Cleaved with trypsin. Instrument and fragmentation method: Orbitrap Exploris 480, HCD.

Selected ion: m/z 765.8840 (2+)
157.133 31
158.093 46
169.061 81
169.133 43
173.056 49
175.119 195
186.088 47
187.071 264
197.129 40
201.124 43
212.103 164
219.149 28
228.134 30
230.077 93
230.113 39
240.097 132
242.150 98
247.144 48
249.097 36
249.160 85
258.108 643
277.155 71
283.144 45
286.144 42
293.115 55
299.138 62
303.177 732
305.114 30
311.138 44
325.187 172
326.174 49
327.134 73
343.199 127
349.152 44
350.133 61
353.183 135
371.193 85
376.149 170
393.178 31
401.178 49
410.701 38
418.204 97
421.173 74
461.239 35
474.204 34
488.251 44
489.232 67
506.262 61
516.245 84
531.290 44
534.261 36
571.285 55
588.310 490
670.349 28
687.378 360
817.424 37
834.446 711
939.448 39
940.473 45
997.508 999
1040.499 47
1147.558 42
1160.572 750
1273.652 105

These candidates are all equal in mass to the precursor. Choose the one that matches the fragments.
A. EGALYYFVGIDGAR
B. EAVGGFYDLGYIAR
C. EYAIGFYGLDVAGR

Answer: A (EGALYYFVGIDGAR). b and y ions matched: 13 for A, 1 for B and 6 for C.

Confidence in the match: secure
What each peak is:
- 997.508: y9
- 1160.572: y10
- 303.177: y3
- 834.446: y8
- 258.108: b3
- 588.310: y6
- 687.378: y7
- 187.071: b2
- 175.119: y1
- 353.183: b4-H2O
- 240.097: b3-H2O
- 343.199: a4
- 1273.652: y11
- 242.150: internal GAL
- 418.204: y4
- 249.160: internal LY-CO
- 371.193: b4
- 516.245: b5-H2O
- 169.061: b2-H2O
- 327.134: internal YY
- 277.155: internal LY
- 299.138: internal YY-CO
- 571.285: y6-NH3
- 401.178: y4-NH3
- 173.056: internal DG
- 247.144: internal FV
- 158.093: y1-NH3
- 283.144: internal YF-CO
- 311.138: internal YF
- 531.290: y5
- 230.113: a3
- 817.424: y8-NH3
- 474.204: internal YYF
- 219.149: internal FV-CO
- 670.349: y7-NH3